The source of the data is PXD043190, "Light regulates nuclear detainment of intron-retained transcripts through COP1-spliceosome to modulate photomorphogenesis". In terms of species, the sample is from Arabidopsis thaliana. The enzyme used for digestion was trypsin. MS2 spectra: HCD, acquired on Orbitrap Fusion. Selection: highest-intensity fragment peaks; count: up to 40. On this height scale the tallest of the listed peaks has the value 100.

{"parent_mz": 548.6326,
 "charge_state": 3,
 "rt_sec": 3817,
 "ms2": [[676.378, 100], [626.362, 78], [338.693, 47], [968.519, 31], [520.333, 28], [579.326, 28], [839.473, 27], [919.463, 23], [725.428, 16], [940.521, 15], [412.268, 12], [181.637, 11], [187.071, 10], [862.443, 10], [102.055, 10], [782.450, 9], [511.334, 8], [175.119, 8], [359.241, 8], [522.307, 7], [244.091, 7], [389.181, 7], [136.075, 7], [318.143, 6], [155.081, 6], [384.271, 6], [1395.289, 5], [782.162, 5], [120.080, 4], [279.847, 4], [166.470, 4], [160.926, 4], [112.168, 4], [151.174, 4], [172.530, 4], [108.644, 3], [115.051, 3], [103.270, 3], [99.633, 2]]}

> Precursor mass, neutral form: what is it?
1642.876 Da. Working: subtract the proton mass 1.00728 from the m/z, then multiply by 3.

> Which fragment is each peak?
102.055 → Imm-E
115.051 → internal-GG
136.075 → Imm-Y
155.081 → internal-PG
175.119 → y1
187.071 → internal-GE
244.091 → internal-GGE
318.143 → internal-PGY
338.693 → y6^2
359.241 → y3
384.271 → a4
389.181 → internal-PGYA
412.268 → b4
511.334 → b5
522.307 → y4
579.326 → y5
626.362 → b6
676.378 → y6
725.428 → b7
782.450 → b8
839.473 → b9
862.443 → y8
919.463 → y9
940.521 → a10
968.519 → b10

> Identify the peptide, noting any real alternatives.
RGVVVDVGGEPGYAIR, 99%